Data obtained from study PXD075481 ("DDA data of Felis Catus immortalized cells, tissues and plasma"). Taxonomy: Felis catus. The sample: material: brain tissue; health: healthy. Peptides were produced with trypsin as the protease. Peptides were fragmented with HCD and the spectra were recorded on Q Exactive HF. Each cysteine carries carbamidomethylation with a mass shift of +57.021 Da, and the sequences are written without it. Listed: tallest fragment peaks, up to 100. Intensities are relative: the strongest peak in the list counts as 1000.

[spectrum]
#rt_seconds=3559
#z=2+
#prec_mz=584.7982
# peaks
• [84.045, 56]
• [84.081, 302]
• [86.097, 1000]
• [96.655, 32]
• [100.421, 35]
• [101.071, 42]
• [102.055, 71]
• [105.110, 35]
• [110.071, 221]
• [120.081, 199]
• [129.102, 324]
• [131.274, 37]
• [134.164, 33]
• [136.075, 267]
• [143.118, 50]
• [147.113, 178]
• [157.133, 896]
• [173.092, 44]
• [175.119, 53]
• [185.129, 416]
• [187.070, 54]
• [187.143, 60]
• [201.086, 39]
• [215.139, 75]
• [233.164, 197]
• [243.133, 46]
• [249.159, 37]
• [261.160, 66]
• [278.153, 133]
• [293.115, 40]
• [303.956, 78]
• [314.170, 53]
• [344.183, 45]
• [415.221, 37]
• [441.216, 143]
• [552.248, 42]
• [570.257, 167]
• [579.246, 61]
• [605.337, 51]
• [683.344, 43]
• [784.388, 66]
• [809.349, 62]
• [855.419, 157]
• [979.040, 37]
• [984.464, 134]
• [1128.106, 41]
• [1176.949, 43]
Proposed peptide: ALEATIEYMK [99%]
Mods: none
Formula: C52H85N11O17S
Calculated mass: 1167.5846 Da
Precursor mass error: -2.3 ppm
Bond coverage: 8 of 9
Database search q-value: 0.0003
Order not fixed by the main ion series: A1-L2
Fragment matches:
147.11  y1
278.15  y2
441.22  y3
570.26  y4
683.34  y5
784.39  y6
855.42  y7
984.46  y8
185.13  b2
314.17  b3
129.10  y1-H2O
552.25  y4-H2O
157.13  a2
173.09  int AT
187.14  int TI-CO
201.09  int EA
215.14  int TI
243.13  int LE
293.12  int EY
344.18  int TIE
84.05  E-H2O immonium
84.08  K-NH3 immonium
86.10  L/I immonium
102.06  E immonium
136.08  Y immonium